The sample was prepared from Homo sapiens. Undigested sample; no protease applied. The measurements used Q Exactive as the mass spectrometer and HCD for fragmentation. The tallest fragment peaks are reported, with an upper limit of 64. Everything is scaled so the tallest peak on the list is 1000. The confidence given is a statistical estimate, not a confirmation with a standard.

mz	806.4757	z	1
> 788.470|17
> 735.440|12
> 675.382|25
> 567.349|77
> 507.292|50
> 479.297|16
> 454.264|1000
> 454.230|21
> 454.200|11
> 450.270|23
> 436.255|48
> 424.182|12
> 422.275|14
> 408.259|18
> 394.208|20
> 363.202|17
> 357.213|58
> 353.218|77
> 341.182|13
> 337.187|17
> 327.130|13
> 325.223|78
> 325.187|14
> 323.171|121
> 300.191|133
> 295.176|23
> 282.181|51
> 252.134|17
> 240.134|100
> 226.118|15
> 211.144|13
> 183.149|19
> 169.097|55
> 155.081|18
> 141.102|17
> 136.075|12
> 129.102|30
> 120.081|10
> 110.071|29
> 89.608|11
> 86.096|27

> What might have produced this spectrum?
#1 APALPGPAL - near certain

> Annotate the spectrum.
* 300.191 = y(3) +PAL
* 357.213 = y(4) +G
* 454.264 = y(5) +P
* 567.349 = y(6) +L
* 735.440 = y(8) +PA
* 169.097 = b(2) +AP
* 240.134 = b(3) +A
* 353.218 = b(4) +L
* 450.270 = b(5) +P
* 507.292 = b(6) +G
* 675.382 = b(8) +PA
* 282.181 = y(3)-H2O
* 141.102 = a(2)
* 325.223 = a(4)
* 422.275 = a(5)
* 479.297 = a(6)
* 788.470 = precursor-H2O
* 155.081 = internal PG
* 183.149 = internal LP-CO
* 211.144 = internal LP
* 226.118 = internal GPA
* 252.134 = internal PGP
* 323.171 = internal PGPA
* 436.255 = internal PALPG
* 86.096 = L/I immonium

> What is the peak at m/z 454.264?
The signal at m/z 454.264 is annotated y(5): the last 5 residues (PGPAL), charge 1+.

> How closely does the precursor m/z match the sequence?
Calculation gives m/z 806.4771, hence an error of -1.7 ppm.

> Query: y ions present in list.
y3, y4, y5, y6 and y8.